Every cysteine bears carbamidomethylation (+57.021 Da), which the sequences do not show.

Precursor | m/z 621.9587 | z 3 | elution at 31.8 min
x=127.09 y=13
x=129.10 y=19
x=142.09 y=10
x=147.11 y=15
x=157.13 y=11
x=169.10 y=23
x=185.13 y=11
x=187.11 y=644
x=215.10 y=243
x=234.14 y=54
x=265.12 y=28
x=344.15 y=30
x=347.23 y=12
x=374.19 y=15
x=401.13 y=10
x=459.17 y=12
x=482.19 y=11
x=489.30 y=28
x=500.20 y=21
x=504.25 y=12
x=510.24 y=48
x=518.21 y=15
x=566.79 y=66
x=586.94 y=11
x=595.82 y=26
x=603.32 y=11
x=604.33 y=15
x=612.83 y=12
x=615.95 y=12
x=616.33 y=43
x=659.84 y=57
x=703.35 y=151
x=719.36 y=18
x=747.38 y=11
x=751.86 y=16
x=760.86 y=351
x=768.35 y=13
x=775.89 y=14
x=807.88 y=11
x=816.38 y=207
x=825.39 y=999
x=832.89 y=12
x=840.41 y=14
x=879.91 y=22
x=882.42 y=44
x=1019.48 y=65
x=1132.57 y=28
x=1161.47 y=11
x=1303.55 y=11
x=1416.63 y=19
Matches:
* DVEDSSVIHYDDAAISK, confident, 99%
Modifications: none
Formula: C79H122N20O32
Mass error: +0.5 ppm
Cleavages seen: 13 of 16
Observed mass: 1862.854 Da
Order not fixed by the main ion series: D1-V2, S6-V7
Annotation:
x=127.09 y=13 "?"
x=129.10 y=19 "y1-H2O"
x=142.09 y=10 "?"
x=147.11 y=15 "y1"
x=157.13 y=11 "AI-CO internal"
x=169.10 y=23 "?"
x=185.13 y=11 "AI internal"
x=187.11 y=644 "a2"
x=215.10 y=243 "b2"
x=234.14 y=54 "y2"
x=265.12 y=28 "?"
x=344.15 y=30 "b3"
x=347.23 y=12 "y3"
x=374.19 y=15 "?"
x=401.13 y=10 "?"
x=459.17 y=12 "b4"
x=482.19 y=11 "?"
x=489.30 y=28 "y5"
x=500.20 y=21 "?"
x=504.25 y=12 "?"
x=510.24 y=48 "y9^2"
x=518.21 y=15 "?"
x=566.79 y=66 "y10^2"
x=586.94 y=11 "?"
x=595.82 y=26 "?"
x=603.32 y=11 "?"
x=604.33 y=15 "y6"
x=612.83 y=12 "?"
x=615.95 y=12 "precursor-H2O^3"
x=616.33 y=43 "?"
x=659.84 y=57 "y12^2"
x=703.35 y=151 "y13^2"
x=719.36 y=18 "y7"
x=747.38 y=11 "?"
x=751.86 y=16 "y14-H2O^2"
x=760.86 y=351 "y14^2"
x=768.35 y=13 "?"
x=775.89 y=14 "?"
x=807.88 y=11 "?"
x=816.38 y=207 "y15-H2O^2"
x=825.39 y=999 "y15^2"
x=832.89 y=12 "?"
x=840.41 y=14 "?"
x=879.91 y=22 "?"
x=882.42 y=44 "y8"
x=1019.48 y=65 "y9"
x=1132.57 y=28 "y10"
x=1161.47 y=11 "?"
x=1303.55 y=11 "?"
x=1416.63 y=19 "?"

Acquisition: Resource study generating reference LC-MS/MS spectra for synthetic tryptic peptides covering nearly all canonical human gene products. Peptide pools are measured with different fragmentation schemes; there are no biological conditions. The sample: run type: standard. Method used for fragmentation: HCD. Source: synthetic peptides.